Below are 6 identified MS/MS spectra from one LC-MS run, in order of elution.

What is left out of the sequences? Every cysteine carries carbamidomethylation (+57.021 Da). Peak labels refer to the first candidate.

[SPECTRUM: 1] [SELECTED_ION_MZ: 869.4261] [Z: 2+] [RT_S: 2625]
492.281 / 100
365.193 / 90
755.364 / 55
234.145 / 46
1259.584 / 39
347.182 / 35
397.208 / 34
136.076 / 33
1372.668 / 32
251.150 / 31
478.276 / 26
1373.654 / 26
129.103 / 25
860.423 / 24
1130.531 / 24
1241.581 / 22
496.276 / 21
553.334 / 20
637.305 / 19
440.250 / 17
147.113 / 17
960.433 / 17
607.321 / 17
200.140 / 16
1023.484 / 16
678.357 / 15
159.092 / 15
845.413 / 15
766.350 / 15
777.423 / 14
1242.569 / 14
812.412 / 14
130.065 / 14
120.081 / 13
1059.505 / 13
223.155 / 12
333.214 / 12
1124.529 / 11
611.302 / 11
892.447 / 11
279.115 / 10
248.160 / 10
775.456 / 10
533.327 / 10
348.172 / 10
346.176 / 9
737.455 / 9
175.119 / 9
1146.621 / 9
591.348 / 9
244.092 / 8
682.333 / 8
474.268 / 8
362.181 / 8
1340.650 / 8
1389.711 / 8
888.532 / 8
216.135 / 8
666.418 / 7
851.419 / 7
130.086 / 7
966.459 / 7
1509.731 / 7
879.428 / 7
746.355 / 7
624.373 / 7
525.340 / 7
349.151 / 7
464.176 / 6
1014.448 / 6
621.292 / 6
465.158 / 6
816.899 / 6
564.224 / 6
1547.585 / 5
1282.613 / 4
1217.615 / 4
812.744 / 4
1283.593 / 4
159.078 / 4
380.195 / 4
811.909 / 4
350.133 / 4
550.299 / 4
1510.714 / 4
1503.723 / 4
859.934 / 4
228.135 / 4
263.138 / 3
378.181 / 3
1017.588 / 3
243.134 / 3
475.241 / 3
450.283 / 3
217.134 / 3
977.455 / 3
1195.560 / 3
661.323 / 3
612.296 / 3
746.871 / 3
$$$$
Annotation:
y1 +K 147.113
y2 +S 234.145
y3 +Y 397.208
y4 +V 496.276
y5 +D 611.302
y6 +A 682.333
y7 +Y 845.413
y8 +D 960.433
y9 +V 1059.505
y10 +A 1130.531
y11 +E 1259.584
y12 +L 1372.668
y13 +H 1509.731
y13++ 755.364
y14++ +L 811.909
b2 +NL 228.135
b3 +H 365.193
b4 +L 478.276
b5 +E 607.321
b6 +A 678.357
b7 +V 777.423
b8 +D 892.447
b11 +YAD 1241.581
b11++ 621.292
b12 +V 1340.650
b13 +Y 1503.723
y1-H2O 129.103
y1-NH3 130.086
y2-H2O 216.135
y11-NH3 1242.569
y13-H2O++ 746.355
b3-H2O 347.182
b3-NH3 348.172
b6-NH3 661.323
b11-H2O++ 612.296
a2 200.140
a4 450.283
prec-H2O++ 859.934
prec-NH3++ 860.423
int. LH-CO 223.155
int. LE 243.134
int. LH 251.150
int. VY 263.138
int. DYA 350.133
int. HLE-H2O 362.181
int. HLE 380.195
imm Y 136.076
y14++ M+1 812.412
Candidate sequences:
1) NLHLEAVDYADVYSK via the M+1 peak [99%]
Species: Psylliodes chrysocephalus

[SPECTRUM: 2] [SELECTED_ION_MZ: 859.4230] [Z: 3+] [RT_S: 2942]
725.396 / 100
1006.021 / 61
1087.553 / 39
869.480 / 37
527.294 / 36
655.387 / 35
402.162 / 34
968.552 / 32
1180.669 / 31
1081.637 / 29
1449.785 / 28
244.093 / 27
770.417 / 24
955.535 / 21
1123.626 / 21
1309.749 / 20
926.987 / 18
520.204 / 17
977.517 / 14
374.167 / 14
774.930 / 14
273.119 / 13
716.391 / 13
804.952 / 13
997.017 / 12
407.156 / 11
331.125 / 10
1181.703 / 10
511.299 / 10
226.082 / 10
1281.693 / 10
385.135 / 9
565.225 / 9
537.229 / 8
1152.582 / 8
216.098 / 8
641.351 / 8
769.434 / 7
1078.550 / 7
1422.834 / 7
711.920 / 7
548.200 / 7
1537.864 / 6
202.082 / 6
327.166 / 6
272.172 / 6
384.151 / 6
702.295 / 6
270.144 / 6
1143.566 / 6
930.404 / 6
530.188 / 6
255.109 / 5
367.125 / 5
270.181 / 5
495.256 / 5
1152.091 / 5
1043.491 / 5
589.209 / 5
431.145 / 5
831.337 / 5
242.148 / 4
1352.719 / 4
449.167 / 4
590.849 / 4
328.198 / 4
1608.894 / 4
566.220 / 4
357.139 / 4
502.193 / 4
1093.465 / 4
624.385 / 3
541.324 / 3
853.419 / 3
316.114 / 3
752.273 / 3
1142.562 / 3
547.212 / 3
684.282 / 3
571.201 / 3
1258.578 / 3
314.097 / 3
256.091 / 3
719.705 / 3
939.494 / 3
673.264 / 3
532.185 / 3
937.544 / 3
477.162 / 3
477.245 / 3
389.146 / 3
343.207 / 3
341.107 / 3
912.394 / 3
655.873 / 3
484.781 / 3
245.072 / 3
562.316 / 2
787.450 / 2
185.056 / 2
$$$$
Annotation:
y2 +PR 272.172
y5 +PGT 527.294
y6 +K 655.387
y6++ 328.198
y7 +D 770.417
y8 +V 869.480
y9 +V 968.552
y9++ 484.781
y10 +I 1081.637
y10++ 541.324
y12 +EV 1309.749
y13 +I 1422.834
y13++ 711.920
y14 +D 1537.864
y14++ 769.434
y15 +A 1608.894
y15++ 804.952
y17++ +DE 926.987
y18++ +T 977.517
y19++ +G 1006.021
y20++ +Y 1087.553
b3 +ASN 273.119
b4 +E 402.162
b5 +Y 565.225
y19-H2O++ 997.017
y20-H2O++ 1078.550
y21-NH3++ 1143.566
b3-H2O 255.109
b3-NH3 256.091
b4-H2O 384.151
b4-NH3 385.135
b5-H2O 547.212
b5-NH3 548.200
a4 374.167
a5 537.229
prec-NH3+++ 853.419
int. SN 202.082
int. NE-CO 216.098
int. NE-H2O 226.082
int. NE 244.093
int. DEA 316.114
int. SNE 331.125
int. NEY-H2O 389.146
int. NEY 407.156
int. DEAD 431.145
Candidate sequences:
1) ASNEYGTDEADIEVIVVDKPGTPR via the M+1 peak [99%]
Species: Psylliodes chrysocephalus

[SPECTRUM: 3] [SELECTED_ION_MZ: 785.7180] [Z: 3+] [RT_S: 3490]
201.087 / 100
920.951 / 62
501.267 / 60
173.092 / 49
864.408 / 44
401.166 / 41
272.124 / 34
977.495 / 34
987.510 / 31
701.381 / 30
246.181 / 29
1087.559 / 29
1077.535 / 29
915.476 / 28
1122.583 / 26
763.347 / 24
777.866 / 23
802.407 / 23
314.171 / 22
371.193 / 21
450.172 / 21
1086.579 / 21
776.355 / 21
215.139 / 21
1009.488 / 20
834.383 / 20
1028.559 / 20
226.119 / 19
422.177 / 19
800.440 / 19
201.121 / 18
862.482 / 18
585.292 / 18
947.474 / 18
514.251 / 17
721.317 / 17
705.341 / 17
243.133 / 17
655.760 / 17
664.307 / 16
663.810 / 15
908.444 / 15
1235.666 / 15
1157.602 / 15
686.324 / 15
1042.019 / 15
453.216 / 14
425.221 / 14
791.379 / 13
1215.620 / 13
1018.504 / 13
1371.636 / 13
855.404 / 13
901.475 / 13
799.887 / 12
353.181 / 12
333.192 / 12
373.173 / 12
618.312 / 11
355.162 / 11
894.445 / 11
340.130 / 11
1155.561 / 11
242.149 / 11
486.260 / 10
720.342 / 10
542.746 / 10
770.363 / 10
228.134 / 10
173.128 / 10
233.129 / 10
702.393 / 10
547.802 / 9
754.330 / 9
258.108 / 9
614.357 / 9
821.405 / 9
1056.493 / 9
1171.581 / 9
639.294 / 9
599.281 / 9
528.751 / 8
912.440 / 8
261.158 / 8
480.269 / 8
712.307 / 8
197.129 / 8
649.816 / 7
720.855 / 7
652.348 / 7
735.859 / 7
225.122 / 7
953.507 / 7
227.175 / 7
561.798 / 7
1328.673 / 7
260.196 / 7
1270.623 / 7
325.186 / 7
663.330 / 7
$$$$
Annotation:
y2 +VK 246.181
y6 618.312
y7 +S 705.341
y8 +E 834.383
y9 +I 947.474
y10 +A 1018.504
y11 +H 1155.561
y13 +TD 1371.636
y13++ 686.324
y14++ +V 735.859
y15++ +Q 799.887
y16++ +E 864.408
y17++ +I 920.951
y18++ +I 977.495
y19++ +E 1042.019
y20++ +A 1077.535
b2 +AE 201.087
b3 +A 272.124
b4 +E 401.166
b5 +I 514.251
y15-NH3++ 791.379
y16-H2O++ 855.404
y17-NH3++ 912.440
a2 173.092
a4 373.173
int. GAE 258.108
int. AEI 314.171
int. IEQ-H2O 353.181
int. IEQ 371.193
Candidate sequences:
1) AEAEIIEQVTDHAIESGAEDVK via the M+1 peak [99%]
Species: Psylliodes chrysocephalus

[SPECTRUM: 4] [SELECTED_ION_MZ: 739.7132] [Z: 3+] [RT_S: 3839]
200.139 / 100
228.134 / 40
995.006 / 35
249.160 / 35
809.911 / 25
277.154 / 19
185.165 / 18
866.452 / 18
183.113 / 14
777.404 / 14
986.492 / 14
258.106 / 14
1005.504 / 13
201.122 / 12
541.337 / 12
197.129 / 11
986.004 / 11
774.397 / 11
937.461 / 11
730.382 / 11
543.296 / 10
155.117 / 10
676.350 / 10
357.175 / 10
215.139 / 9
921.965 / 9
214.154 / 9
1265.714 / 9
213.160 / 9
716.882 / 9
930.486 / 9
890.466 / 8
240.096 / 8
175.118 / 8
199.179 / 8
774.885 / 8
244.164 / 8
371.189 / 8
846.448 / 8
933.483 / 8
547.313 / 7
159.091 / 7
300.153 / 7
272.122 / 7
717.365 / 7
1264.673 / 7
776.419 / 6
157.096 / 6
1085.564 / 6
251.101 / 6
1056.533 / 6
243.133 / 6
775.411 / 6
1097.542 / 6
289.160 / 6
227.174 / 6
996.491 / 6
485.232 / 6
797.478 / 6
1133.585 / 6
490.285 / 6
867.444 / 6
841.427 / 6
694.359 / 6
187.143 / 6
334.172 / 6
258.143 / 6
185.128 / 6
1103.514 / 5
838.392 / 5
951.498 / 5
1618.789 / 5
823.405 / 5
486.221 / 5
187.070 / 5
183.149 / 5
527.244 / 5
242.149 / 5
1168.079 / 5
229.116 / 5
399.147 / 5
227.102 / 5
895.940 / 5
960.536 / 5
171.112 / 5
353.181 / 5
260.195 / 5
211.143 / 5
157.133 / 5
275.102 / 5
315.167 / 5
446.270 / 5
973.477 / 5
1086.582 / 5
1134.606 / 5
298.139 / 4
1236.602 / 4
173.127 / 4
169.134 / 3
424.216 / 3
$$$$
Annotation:
y4 490.285
y6 +GE 676.350
y7 +T 777.404
y8 +I 890.466
y9 +D 1005.504
y10 +K 1133.585
y13++ +ADL 716.882
y14++ +D 774.397
y15 +A 1618.789
y15++ 809.911
y16++ +I 866.452
y17++ +Q 930.486
y18++ +E 995.006
b2 +NI 228.134
b3 +E 357.175
b4 +Q 485.232
y2-H2O 258.143
y17-NH3++ 921.965
y18-H2O++ 986.004
y18-NH3++ 986.492
b8-NH3 838.392
a2 200.139
int. ADA 258.106
int. IAD 300.153
int. IEQ-H2O 353.181
int. IEQ 371.189
Candidate sequences:
1) NIEQIADADLKDITGETLEK via the M+1 peak [99%]
Species: Psylliodes chrysocephalus

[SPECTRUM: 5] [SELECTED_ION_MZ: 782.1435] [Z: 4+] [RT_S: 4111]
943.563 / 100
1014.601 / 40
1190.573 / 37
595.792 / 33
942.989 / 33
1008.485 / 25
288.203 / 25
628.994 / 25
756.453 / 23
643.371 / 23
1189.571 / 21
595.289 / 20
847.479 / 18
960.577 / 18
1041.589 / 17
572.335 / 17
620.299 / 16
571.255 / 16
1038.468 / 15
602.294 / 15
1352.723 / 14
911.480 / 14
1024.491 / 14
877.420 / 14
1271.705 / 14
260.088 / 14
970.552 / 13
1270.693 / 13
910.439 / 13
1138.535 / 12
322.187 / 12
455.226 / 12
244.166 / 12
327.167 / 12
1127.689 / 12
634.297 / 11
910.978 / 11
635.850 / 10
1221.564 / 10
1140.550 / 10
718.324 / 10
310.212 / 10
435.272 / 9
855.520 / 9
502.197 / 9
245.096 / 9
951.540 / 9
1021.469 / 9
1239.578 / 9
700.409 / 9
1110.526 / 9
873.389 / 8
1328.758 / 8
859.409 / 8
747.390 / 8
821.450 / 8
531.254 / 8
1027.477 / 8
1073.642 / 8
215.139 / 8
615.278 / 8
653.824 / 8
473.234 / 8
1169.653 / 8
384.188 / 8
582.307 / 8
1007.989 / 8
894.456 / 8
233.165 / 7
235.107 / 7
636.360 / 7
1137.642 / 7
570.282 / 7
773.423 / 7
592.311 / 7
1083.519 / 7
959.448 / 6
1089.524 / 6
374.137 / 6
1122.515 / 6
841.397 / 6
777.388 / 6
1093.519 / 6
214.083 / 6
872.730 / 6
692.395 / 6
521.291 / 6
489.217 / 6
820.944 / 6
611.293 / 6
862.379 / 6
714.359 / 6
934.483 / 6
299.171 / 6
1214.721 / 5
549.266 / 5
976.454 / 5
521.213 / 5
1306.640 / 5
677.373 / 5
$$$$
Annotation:
y2 +FR 322.187
y3 +L 435.272
y4 +H 572.335
y5 +A 643.371
y6 +L 756.453
y7 +V 855.520
y8 +D 970.552
y9 +A 1041.589
y9++ 521.291
y10 +Q 1169.653
y11 +T 1270.693
y11++ 635.850
y12++ +I 692.395
y14++ +EQ 820.944
y15++ +M[Oxidation] 894.456
y16++ +P 942.989
y16+++ 628.994
b6 714.359
b7 +Y 877.420
b8 +F 1024.491
b9 +N 1138.535
b10 +T 1239.578
b10++ 620.299
y16-NH3++ 934.483
b7-H2O 859.409
b10-H2O 1221.564
b10-H2O++ 611.293
b14-NH3++ 862.379
a2 233.165
prec-NH3++++ 777.388
int. PM[Oxidation]E 374.137
int. PM[Oxidation]EQ 502.197
int. PM[Oxidation]EQI 615.278
y14++ M+1 821.450
y11 M+1 1271.705
Candidate sequences:
1) LFQHSTYFNTPM[Oxidation]EQITQADVLAHLFR via the M+2 peak [98%]
Species: Psylliodes chrysocephalus

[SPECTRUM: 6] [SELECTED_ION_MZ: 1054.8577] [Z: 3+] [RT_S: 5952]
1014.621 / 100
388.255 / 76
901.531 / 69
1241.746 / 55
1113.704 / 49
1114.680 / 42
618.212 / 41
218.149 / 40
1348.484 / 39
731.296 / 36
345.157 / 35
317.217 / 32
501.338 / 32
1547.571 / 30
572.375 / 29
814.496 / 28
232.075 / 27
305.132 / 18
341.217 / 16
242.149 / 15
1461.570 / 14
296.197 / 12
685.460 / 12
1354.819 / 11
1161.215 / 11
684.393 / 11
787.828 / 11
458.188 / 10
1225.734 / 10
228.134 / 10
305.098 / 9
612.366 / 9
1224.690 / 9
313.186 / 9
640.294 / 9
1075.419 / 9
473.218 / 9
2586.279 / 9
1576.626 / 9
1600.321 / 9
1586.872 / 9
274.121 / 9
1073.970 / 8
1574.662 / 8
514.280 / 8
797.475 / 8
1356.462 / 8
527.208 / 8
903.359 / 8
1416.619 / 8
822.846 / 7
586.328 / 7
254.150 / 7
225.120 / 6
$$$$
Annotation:
y2 +AK 218.149
y3 +V 317.217
y4 +A 388.255
y5 +I 501.338
y6 +A 572.375
y7 +I 685.460
y8 +E 814.496
y9 +S 901.531
y10 +I 1014.621
y11 +V 1113.704
y12 +Q 1241.746
y13 +I 1354.819
b4 458.188
b5 +C 618.212
b6 +I 731.296
b12 1348.484
b13 +I 1461.570
b14 +L 1574.662
y8-NH3 797.475
y12-H2O++ 612.366
int. QV 228.134
int. CA 232.075
int. IQ 242.149
int. CI 274.121
int. AIQ 313.186
int. IQV 341.217
int. LCA 345.157
int. CAIQ 473.218
Candidate sequences:
1) DLDNCIDNDTGDILCAIQVISEIAIAVAK via the M+3 peak [99%]
Species: Psylliodes chrysocephalus

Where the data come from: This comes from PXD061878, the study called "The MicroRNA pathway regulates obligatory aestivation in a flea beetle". Taxon: Psylliodes chrysocephalus. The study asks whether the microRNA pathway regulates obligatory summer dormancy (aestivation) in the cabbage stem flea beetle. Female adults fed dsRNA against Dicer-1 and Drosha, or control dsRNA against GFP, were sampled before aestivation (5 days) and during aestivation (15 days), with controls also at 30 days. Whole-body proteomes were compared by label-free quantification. Protein digestion was performed with trypsin. Note that the data were acquired on Q Exactive with HCD fragmentation.